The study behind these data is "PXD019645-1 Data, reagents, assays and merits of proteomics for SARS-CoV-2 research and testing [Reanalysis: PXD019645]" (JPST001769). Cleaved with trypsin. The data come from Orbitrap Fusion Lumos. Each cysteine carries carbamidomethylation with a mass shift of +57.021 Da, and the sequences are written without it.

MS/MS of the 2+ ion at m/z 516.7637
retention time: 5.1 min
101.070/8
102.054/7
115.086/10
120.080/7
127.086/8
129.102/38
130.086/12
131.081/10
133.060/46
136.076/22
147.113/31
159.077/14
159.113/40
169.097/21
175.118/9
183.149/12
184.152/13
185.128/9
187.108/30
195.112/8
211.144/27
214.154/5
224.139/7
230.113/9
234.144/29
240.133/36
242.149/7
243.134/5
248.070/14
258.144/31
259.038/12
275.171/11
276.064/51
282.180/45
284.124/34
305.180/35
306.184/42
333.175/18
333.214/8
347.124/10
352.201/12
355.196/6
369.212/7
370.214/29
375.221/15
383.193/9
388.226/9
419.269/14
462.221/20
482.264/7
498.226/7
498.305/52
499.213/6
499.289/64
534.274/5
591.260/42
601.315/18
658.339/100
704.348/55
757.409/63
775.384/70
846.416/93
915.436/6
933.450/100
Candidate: VSAALEEADK (99%)
Modifications: none
Molecular formula: C43H73N11O18
Calculated monoisotopic mass: 1031.5135 Da
Explained intensity: 41%
Bonds covered: 8 of 9
Observed mass: 1031.513 Da
Ions assigned: y1 = 147.113, y3 = 333.175, y4 = 462.221, y5 = 591.260, y6 = 704.348, y7 = 775.384, y8 = 846.416, y9 = 933.450, b2 = 187.108, b3 = 258.144, y1-H2O = 129.102, y1-NH3 = 130.086, y9-H2O = 915.436, b2-H2O = 169.097, b3-H2O = 240.133, a2 = 159.113, int. SAA = 230.113, immonium E = 102.054